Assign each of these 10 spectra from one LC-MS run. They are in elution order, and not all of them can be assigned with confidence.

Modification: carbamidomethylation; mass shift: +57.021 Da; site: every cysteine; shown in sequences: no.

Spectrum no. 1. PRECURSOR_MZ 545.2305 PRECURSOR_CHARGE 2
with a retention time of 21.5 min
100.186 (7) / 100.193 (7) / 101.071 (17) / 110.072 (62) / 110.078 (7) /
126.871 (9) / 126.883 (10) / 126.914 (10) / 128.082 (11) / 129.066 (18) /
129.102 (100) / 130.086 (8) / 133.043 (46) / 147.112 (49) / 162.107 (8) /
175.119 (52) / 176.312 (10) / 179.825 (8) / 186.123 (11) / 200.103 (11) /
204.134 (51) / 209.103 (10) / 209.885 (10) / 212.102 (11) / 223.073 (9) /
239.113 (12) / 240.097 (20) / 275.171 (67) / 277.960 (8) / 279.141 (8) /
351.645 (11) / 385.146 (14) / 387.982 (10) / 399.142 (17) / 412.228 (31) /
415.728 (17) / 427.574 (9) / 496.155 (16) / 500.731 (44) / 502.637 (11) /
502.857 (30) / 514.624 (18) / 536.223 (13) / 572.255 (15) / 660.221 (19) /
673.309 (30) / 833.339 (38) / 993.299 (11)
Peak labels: 147.112 is y_1, 204.134 is y_2, 275.171 is y_3, 412.228 is y_4, 572.255 is y_5, 673.309 is y_6, 833.339 is y_7, 129.102 is y_1-18, 130.086 is y_1-17, 186.123 is y_2-18, 239.113 is b_2-18, 240.097 is b_2-17, 399.142 is b_3-18, 660.221 is b_5-18, 101.071 is a_1, 536.223 is prec-18(2+), 129.066 is internal-AG, 209.103 is internal-HA, 110.072 is immonium H, 133.043 is immonium C(cam)
Possible peptides:
#1 QQCTCHAGK (prob. 0.99)
Modifications: only the fixed ones
Theoretical neutral mass: 1088.4491 Da
Mass error: -2.5 ppm
Cleavages seen: 7 of 8
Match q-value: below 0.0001
Source protein: IgGFc-binding protein (FCGBP, Q9Y6R7)
Residues: 1607-1615
Order not shown by the fragments: none

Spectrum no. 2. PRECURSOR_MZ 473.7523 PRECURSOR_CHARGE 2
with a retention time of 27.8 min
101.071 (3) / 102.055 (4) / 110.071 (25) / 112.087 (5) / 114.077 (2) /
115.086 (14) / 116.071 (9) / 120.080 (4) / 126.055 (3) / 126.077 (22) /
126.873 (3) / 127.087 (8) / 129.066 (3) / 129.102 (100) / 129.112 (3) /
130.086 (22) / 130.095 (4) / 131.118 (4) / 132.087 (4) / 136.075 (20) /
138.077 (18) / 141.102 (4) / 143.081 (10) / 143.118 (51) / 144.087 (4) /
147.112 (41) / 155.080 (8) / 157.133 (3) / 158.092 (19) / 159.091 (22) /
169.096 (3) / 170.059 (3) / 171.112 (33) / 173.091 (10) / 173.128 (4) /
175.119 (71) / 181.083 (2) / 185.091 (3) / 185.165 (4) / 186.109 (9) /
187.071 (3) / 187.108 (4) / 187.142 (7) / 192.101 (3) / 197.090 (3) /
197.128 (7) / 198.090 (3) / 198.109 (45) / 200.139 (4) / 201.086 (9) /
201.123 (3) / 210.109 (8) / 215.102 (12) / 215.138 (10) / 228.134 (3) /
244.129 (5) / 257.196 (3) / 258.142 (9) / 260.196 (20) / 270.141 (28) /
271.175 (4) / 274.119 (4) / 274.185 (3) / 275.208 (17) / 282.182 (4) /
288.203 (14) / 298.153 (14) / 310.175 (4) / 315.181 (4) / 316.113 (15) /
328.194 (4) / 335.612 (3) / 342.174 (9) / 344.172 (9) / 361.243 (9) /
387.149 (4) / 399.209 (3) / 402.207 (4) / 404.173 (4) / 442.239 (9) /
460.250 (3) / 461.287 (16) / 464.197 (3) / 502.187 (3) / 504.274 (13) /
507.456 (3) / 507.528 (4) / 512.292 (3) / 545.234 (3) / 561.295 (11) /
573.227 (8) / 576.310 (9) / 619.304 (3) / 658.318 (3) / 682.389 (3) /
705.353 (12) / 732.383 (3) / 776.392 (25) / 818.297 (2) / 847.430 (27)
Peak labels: 147.112 is y_1, 275.208 is y_2, 461.287 is y_3, 576.310 is y_4, 705.353 is y_5, 776.392 is y_6, 847.430 is y_7, 171.112 is b_2, 129.102 is y_1-18, 130.086 is y_1-17, 257.196 is y_2-18, 344.172 is y_5-18(2+), 143.118 is a_2, 316.113 is internal-AED, 387.149 is internal-AAED, 102.055 is immonium E, 159.091 is immonium W
Possible peptides:
#1 VAAEDWKK (prob. 0.99)
Modifications: none
Theoretical neutral mass: 945.4920 Da
Mass error: -2.0 ppm
Cleavages seen: 7 of 7
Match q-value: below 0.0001
Order not shown by the fragments: none

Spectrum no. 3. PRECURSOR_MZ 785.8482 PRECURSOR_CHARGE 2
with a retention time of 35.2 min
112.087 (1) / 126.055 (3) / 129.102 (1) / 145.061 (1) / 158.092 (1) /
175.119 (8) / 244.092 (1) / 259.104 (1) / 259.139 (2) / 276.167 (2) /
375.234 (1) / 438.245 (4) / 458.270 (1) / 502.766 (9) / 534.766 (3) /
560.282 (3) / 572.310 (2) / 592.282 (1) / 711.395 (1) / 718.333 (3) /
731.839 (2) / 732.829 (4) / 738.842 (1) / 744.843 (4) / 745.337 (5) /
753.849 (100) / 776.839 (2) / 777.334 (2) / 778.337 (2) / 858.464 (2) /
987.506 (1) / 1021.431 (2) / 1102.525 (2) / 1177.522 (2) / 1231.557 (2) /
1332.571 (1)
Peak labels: 175.119 is y_1, 276.167 is y_2, 375.234 is y_3, 534.766 is y_8(2+), 592.282 is y_9(2+), 145.061 is b_2, 259.104 is b_3, 158.092 is y_1-17, 259.139 is y_2-17, 458.270 is y_4-64, 502.766 is y_8-64(2+), 560.282 is y_9-64(2+), 753.849 is prec-64(2+), 776.839 is prec-18(2+), 777.334 is prec-17(2+), 112.087 is immonium R-17
Possible peptides:
#1 SGNEDEFRNM[Oxidation]VTR (prob. 0.90)
Modifications: oxidation on M10
Theoretical neutral mass: 1569.6842 Da
Mass error: -1.5 ppm
Cleavages seen: 7 of 12
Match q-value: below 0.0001
Order not shown by the fragments: S1-G2, E6-M10

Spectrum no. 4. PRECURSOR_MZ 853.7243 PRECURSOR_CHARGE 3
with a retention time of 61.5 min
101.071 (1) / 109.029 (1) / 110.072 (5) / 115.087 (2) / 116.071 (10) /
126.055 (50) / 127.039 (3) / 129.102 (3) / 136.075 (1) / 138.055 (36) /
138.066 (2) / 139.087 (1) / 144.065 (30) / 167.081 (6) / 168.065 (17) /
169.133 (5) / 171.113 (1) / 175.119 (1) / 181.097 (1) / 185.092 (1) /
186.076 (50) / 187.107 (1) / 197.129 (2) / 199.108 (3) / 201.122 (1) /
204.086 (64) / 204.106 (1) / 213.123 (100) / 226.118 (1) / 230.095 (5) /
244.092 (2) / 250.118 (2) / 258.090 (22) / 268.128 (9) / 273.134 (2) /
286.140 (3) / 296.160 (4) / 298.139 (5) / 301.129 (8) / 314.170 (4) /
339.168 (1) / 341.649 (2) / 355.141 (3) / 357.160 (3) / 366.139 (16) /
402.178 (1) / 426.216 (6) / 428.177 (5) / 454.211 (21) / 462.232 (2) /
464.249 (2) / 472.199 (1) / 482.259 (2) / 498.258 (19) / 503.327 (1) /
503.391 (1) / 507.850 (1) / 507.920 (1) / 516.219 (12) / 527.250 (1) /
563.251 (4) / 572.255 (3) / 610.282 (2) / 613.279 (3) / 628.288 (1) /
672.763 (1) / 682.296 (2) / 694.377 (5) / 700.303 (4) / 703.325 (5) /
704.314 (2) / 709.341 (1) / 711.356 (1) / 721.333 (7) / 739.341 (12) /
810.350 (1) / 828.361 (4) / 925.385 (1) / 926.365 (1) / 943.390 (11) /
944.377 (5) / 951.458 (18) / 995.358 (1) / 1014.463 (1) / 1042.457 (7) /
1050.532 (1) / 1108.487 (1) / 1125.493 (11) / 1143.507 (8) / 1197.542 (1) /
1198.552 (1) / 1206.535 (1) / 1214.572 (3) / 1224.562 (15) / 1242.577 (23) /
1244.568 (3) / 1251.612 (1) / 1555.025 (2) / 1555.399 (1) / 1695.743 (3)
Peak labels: none made
Possible peptides: unknown

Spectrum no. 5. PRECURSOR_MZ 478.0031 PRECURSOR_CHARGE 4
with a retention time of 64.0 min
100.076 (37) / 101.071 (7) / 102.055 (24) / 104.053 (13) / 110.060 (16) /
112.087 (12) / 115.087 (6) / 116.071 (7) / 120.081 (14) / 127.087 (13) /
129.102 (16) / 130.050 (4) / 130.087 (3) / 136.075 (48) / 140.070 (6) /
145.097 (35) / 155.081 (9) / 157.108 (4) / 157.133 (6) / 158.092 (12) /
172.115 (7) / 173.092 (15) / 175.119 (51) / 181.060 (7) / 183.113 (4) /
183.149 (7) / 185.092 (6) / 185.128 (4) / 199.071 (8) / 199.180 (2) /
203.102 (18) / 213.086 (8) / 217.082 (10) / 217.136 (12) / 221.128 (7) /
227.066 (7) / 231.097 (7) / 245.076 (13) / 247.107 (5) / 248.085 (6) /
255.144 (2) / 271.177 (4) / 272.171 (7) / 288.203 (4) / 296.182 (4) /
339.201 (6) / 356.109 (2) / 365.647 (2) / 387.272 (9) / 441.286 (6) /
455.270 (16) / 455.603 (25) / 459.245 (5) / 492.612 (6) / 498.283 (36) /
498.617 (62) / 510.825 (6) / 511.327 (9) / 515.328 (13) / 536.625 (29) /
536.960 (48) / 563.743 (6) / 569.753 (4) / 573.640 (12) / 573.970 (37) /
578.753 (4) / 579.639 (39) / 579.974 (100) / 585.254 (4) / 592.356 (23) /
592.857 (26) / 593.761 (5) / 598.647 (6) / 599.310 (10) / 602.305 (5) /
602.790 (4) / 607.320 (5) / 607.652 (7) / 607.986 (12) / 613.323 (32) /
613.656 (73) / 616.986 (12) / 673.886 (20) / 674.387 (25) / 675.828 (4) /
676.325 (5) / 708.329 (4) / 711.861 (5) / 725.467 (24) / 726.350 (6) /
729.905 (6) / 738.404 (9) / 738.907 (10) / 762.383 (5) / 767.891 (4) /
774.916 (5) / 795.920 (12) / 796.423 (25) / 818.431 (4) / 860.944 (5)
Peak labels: 175.119 is y_1, 288.203 is y_2, 387.272 is y_3, 515.328 is y_4, 725.467 is y_6, 441.286 is y_7(2+), 455.270 is y_10(3+), 498.283 is y_11(3+), 536.625 is y_12(3+), 579.639 is y_13(3+), 613.323 is y_14(3+), 173.092 is b_2, 157.108 is y_1-18, 158.092 is y_1-17, 271.177 is y_2-17, 510.825 is y_8-17(2+), 592.356 is y_9-17(2+), 673.886 is y_10-17(2+), 738.404 is y_11-17(2+), 795.920 is y_12-17(2+), 155.081 is b_2-18, 145.097 is a_2, 339.201 is internal-PLQ, 101.071 is immonium Q, 102.055 is immonium E, 112.087 is immonium R-17, 136.075 is immonium Y, 455.603 is y_10(3+)+i, 498.617 is y_11(3+)+i, 536.960 is y_12(3+)+i, 592.857 is y_9-17(2+)+i, 674.387 is y_10-17(2+)+i, 738.907 is y_11-17(2+)+i
Possible peptides:
#1 ATEDEYYRRPLQVLR (prob. 0.99)
Modifications: none
Theoretical neutral mass: 1907.9854 Da
Mass error: -1.1 ppm
Cleavages seen: 11 of 14
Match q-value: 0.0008
Source protein: Cystatin-S (CST4, P01036)
Residues: 58-72
Order not shown by the fragments: Y6-R8, P10-L11

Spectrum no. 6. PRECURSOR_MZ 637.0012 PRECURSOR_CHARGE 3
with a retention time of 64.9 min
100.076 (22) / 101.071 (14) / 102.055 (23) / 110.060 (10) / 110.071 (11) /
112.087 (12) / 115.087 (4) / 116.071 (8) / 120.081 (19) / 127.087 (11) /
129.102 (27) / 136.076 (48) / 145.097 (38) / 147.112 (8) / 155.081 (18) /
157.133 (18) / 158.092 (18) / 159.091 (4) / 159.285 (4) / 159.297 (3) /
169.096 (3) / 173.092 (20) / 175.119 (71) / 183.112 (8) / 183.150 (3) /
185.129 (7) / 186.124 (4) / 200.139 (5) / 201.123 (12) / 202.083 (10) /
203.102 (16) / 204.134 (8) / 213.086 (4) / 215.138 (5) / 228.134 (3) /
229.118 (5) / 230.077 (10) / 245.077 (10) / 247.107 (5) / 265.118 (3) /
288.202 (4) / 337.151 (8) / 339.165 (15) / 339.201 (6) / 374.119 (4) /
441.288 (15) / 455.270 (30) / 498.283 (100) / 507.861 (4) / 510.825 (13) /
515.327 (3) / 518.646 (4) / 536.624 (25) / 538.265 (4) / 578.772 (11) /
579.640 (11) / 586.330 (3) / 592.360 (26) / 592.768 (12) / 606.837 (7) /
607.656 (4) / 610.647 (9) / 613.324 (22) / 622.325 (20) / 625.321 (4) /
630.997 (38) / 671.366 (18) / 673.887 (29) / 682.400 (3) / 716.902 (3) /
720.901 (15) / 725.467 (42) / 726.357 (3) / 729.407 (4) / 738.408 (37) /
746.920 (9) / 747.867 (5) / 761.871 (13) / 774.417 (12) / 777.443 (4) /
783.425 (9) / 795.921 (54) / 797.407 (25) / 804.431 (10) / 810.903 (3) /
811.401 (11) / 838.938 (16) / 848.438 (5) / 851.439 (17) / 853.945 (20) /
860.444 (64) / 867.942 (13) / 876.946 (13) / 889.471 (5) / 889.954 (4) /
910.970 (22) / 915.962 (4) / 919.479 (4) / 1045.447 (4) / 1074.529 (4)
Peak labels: 175.119 is y_1, 288.202 is y_2, 515.327 is y_4, 725.467 is y_6, 441.288 is y_7(2+), 682.400 is y_10(2+), 746.920 is y_11(2+), 804.431 is y_12(2+), 536.624 is y_12(3+), 579.640 is y_13(3+), 919.479 is y_14(2+), 613.324 is y_14(3+), 173.092 is b_2, 592.768 is b_9(2+), 761.871 is b_12(2+), 811.401 is b_13(2+), 867.942 is b_14(2+), 158.092 is y_1-17, 510.825 is y_8-17(2+), 592.360 is y_9-17(2+), 673.887 is y_10-17(2+), 738.408 is y_11-17(2+), 795.921 is y_12-17(2+), 860.444 is y_13-17(2+), 910.970 is y_14-17(2+), 155.081 is b_2-18, 145.097 is a_2, 630.997 is prec-18(3+), 200.139 is internal-QV-28, 228.134 is internal-QV, 245.077 is internal-ED, 339.201 is internal-PLQ, 374.119 is internal-EDE, 101.071 is immonium Q, 102.055 is immonium E, 112.087 is immonium R-17, 136.076 is immonium Y
Possible peptides:
#1 ATEDEYYRRPLQVLR (prob. 0.99)
Modifications: none
Theoretical neutral mass: 1907.9854 Da
Mass error: -1.9 ppm
Cleavages seen: 11 of 14
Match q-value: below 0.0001
Source protein: Cystatin-S (CST4, P01036)
Residues: 58-72
Order not shown by the fragments: Y6-R8, P10-L11

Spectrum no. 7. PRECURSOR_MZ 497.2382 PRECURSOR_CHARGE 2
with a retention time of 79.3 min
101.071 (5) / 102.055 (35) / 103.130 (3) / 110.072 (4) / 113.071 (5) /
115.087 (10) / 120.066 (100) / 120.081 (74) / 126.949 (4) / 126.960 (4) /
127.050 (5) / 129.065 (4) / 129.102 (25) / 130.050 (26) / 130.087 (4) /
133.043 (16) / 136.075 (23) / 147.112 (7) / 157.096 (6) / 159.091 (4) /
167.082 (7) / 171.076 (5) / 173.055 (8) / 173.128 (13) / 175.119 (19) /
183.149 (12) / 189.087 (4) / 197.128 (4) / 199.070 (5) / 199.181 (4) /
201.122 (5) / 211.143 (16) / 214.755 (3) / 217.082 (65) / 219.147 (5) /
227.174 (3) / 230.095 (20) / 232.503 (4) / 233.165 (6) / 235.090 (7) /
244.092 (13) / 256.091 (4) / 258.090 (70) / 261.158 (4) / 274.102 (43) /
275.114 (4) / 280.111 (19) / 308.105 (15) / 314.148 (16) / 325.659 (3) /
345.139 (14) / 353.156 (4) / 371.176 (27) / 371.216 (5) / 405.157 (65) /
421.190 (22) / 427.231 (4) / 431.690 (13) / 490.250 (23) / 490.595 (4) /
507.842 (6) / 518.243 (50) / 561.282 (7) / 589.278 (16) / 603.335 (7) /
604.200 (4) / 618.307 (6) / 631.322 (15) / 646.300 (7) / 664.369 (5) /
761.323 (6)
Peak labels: none made
Possible peptides: no peptide assigned

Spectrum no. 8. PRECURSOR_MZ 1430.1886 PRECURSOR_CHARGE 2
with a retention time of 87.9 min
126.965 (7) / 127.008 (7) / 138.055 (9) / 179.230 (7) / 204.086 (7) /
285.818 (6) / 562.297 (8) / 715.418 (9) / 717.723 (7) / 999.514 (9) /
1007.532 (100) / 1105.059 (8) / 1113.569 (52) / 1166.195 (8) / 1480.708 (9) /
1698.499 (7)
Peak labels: 1007.532 is y_8, 999.514 is b_8, 1113.569 is b_9
Possible peptides:
#1 REIENMILNDPDFQHEDLNFLTR (prob. 0.60)

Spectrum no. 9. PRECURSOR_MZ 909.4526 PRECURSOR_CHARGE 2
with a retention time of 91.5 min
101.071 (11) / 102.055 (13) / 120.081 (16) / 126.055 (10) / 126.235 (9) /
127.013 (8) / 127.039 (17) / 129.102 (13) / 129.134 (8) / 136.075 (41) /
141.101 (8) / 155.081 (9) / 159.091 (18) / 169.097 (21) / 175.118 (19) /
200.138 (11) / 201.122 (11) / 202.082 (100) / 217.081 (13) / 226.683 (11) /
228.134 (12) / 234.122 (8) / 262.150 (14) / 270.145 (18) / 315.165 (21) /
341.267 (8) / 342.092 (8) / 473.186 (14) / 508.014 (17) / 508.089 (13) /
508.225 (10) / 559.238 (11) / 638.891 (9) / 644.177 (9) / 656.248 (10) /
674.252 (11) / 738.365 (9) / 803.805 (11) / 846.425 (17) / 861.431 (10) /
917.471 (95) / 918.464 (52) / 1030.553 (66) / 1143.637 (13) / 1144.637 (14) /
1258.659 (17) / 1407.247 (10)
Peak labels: 175.118 is y_1, 262.150 is y_2, 917.471 is y_8, 1030.553 is y_9, 202.082 is b_2, 315.165 is b_3, 101.071 is immonium Q, 102.055 is immonium E
Possible peptides:
#1 NSISDDRLETQSLPSR (prob. 0.70)

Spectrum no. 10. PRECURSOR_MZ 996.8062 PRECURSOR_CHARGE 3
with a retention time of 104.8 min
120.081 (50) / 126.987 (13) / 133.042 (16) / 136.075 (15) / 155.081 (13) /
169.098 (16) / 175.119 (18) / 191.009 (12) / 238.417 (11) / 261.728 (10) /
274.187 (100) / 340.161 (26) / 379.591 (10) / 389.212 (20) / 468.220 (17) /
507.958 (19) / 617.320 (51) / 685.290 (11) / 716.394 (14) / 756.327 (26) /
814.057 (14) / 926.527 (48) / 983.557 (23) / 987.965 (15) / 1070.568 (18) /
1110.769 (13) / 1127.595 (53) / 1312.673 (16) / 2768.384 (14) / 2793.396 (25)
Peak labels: 175.119 is y_1, 274.187 is y_2, 389.212 is y_3, 617.320 is y_5, 716.394 is y_6, 926.527 is y_8, 983.557 is y_9, 1070.568 is y_10, 1127.595 is y_11, 1312.673 is y_13, 685.290 is b_6-17, 756.327 is b_7-17, 155.081 is internal-PG, 169.098 is internal-AP, 340.161 is internal-APGN, 468.220 is internal-PGNAQ, 120.081 is immonium F, 133.042 is immonium C(cam)
Possible peptides:
#1 QLGCGWAMSAPGNAQFGQGSGPIVLDDVR (prob. 0.90)
Modifications: only the fixed ones
Theoretical neutral mass: 2987.4018 Da
Mass error: -1.7 ppm
Cleavages seen: 10 of 28
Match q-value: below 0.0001
Source protein: Scavenger receptor cysteine-rich domain-containing protein DMBT1 (DMBT1, Q9UGM3)
Order not shown by the fragments: Q1-F16, G17-Q18, P22-I23, L25-D26

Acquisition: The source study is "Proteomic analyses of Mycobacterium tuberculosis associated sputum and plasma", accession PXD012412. Species in the dataset: Mycobacterium tuberculosis and Homo sapiens. Conditions of this sample: extract: FASP tryptic digest. Enzyme used for proteolysis: trypsin. Tandem mass spectra were obtained on Q Exactive by means of HCD fragmentation.